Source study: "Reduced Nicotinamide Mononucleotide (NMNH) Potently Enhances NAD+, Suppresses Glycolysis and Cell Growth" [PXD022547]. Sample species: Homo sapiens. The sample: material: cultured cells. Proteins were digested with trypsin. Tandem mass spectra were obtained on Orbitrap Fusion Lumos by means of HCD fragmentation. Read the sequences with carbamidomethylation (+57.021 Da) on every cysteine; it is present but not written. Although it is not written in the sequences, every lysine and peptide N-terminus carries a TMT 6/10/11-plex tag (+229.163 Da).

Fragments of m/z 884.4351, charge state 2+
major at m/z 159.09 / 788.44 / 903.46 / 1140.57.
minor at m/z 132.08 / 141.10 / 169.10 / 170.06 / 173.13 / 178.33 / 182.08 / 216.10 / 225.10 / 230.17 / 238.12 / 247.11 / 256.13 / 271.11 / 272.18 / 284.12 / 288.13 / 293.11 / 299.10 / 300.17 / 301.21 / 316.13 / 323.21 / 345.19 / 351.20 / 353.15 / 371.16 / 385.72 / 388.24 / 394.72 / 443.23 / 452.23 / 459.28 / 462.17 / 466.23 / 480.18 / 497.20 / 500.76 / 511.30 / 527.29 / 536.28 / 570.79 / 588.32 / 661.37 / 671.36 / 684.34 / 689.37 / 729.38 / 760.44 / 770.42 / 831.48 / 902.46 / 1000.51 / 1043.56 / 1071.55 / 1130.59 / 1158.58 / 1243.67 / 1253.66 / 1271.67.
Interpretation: ASAETVDPASLWEY [99%]
Calculated monoisotopic mass: 1766.8566 Da | Intensity explained: 81% | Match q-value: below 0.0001 | Protein's organism: Homo sapiens | Neutral mass: 1766.856 Da | Order not shown by the fragments: W12-E13
Fragment matches: y1 (182.08), y3 (497.20), b1 (301.21), b2 (388.24), b3 (459.28), b4 (588.32), b5 (689.37), b6 (788.44), b7 (903.46), b8 (1000.51), b9 (1071.55), b10 (1158.58), b11 (1271.67), y2-H2O (293.11), b5-H2O (671.36), b6-H2O (770.42), b10-H2O (1140.57), b11-H2O (1253.66), a5 (661.37), a6 (760.44), a9 (1043.56), a10 (1130.59), a11 (1243.67), internal-PA-CO (141.10), internal-PA (169.10), internal-PAS-H2O (238.12), internal-PAS (256.13), internal-LW-CO (272.18), internal-DPA (284.12), internal-WE-CO (288.13), internal-LW (300.17), internal-WE (316.13), internal-DPAS (371.16), internal-PASLWE (684.34), immonium W (159.09), whole tag (230.17)